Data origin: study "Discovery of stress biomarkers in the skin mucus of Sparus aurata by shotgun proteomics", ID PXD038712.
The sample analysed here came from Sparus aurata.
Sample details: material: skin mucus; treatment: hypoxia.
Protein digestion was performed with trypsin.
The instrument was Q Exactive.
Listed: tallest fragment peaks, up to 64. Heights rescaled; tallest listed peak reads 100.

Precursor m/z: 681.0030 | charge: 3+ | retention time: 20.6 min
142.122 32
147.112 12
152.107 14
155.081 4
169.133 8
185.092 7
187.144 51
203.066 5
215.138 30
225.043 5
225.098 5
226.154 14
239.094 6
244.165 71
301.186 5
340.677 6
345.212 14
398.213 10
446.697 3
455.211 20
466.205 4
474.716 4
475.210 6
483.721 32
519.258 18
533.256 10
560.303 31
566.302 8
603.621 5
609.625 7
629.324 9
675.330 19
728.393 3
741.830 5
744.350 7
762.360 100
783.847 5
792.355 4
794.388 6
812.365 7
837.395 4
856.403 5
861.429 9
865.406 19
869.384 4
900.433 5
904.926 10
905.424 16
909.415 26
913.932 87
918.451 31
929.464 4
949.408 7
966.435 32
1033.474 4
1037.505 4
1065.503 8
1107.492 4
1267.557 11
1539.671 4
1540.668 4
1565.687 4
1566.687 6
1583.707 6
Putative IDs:
* LTPGSRPANNDGVSDSQTPK 99%
Theoretical neutral mass: 2039.9872 Da
Precursor error: -0.0 ppm
Bond coverage: 11 of 19
Measured neutral mass: 2039.987 Da
Stretches of unproven order: L1-T2, G4-N10, S16-Q17
Fragment matches: 147.112 y1+, 155.081 internal PG, 187.144 a2+, 203.066 internal SD, 215.138 b2+, 226.154 y2-H2O+, 244.165 y2+, 345.212 y3+, 398.213 internal PGSR, 560.303 y5+, 566.302 internal PGSRPA, 609.625 y18+++, 675.330 y6+, 744.350 y7-H2O+, 762.360 y7+, 856.403 y17-H2O++, 861.429 y8+, 865.406 y17++, 900.433 y9-H2O+, 904.926 y18-H2O++, 905.424 y18-NH3++, 913.932 y18++, 918.451 y9+, 1033.474 y10+